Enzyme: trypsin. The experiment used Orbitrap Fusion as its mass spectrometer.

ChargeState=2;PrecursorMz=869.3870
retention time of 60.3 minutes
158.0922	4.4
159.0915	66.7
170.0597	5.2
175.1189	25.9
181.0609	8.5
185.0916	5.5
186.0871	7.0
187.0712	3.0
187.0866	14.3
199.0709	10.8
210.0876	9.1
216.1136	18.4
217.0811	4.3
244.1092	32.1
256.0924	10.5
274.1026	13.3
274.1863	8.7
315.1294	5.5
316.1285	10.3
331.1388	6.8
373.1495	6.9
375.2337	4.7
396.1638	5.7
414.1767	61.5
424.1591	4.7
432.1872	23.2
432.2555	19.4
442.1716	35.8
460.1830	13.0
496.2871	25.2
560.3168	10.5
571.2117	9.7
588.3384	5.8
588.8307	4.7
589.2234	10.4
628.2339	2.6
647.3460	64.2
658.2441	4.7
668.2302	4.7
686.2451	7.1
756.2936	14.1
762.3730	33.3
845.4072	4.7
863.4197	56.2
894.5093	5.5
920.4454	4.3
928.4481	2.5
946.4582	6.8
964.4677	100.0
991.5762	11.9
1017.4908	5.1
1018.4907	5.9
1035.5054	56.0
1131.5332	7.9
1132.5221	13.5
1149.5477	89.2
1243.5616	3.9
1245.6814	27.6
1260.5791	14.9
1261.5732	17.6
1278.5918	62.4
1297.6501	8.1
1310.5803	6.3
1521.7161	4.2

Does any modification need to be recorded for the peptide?
Nope.

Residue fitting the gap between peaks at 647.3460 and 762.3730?
Gap: 115.0270 | Match: aspartate (D) | Residue mass: 115.0269

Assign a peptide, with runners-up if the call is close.
ESGWENATTDSQGTVR - 99%

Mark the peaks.
| m/z | ion |
|---|---|
| 175.1189 | y1 |
| 274.1863 | y2 |
| 375.2337 | y3 |
| 432.2555 | y4 |
| 560.3168 | y5 |
| 647.3460 | y6 |
| 762.3730 | y7 |
| 863.4197 | y8 |
| 964.4677 | y9 |
| 1035.5054 | y10 |
| 1149.5477 | y11 |
| 1278.5918 | y12 |
| 217.0811 | b2 |
| 274.1026 | b3 |
| 460.1830 | b4 |
| 589.2234 | b5 |
| 158.0922 | y1-17 |
| 845.4072 | y8-18 |
| 946.4582 | y9-18 |
| 1017.4908 | y10-18 |
| 1131.5332 | y11-18 |
| 1132.5221 | y11-17 |
| 1260.5791 | y12-18 |
| 1261.5732 | y12-17 |
| 199.0709 | b2-18 |
| 256.0924 | b3-18 |
| 442.1716 | b4-18 |
| 571.2117 | b5-18 |
| 686.2451 | b6-17 |
| 756.2936 | b7-18 |
| 432.1872 | a4 |
| 186.0871 | internal NA |
| 216.1136 | internal GW-28 |
| 244.1092 | internal GW |
| 315.1294 | internal ENA |
| 316.1285 | internal WE |
| 331.1388 | internal SGW |
| 373.1495 | internal GWE |
| 159.0915 | imm W |
| 1018.4907 | y10-18 isotope |

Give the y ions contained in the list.
y1, y2, y3, y4, y5, y6, y7, y8, y9, y10, y11 and y12.

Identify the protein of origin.
Surface antigen domain-containing protein (SPO0876a, V5UZ05, Ruegeria pomeroyi), residues 58 to 73.